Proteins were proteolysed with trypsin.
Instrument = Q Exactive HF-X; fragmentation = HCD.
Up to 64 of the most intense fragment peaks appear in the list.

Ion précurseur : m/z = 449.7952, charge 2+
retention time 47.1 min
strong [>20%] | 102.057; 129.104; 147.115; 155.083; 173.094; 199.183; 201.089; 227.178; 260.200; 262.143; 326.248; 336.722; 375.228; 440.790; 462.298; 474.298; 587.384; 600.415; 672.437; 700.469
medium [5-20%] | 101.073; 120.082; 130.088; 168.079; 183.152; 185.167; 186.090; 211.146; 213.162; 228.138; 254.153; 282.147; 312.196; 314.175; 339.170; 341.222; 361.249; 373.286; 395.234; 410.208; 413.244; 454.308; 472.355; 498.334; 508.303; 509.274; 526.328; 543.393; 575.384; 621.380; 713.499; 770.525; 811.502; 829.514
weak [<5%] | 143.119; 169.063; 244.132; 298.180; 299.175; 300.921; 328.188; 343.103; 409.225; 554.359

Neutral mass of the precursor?
897.576 Da = 2 × (m/z − 1.00728).

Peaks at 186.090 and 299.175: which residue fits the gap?
The difference is 113.085, which corresponds to leucine or isoleucine (L/I), residue mass 113.084.

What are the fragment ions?
| m/z | ion |
|---|---|
| 147.115 | y1 |
| 260.200 | y2 |
| 373.286 | y3 |
| 472.355 | y4 |
| 543.393 | y5 |
| 600.415 | y6 |
| 713.499 | y7 |
| 770.525 | y8 |
| 186.090 | b2 |
| 299.175 | b3 |
| 129.104 | y1-H2O |
| 130.088 | y1-NH3 |
| 168.079 | b2-H2O |
| 169.063 | b2-NH3 |
| 282.147 | b3-NH3 |
| 339.170 | b4-NH3 |
| 409.225 | b5-H2O |
| 410.208 | b5-NH3 |
| 509.274 | b6-NH3 |
| 621.380 | b7-H2O |
| 101.073 | a1 |
| 440.790 | p-H2O++ |
| 228.138 | GIG internal |
| 326.248 | VLL internal |
| 341.222 | IGAV internal |

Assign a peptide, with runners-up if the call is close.
QGIGAVLLK (high)
Probable co-eluting peptide: AELLVLDK, 2+, precursor 450.78. Ions: b2 201.089, y2 262.143, b3 314.175, y3 375.228, y4 474.298, b5 526.328, y5 587.384, y6 700.469, y7 829.514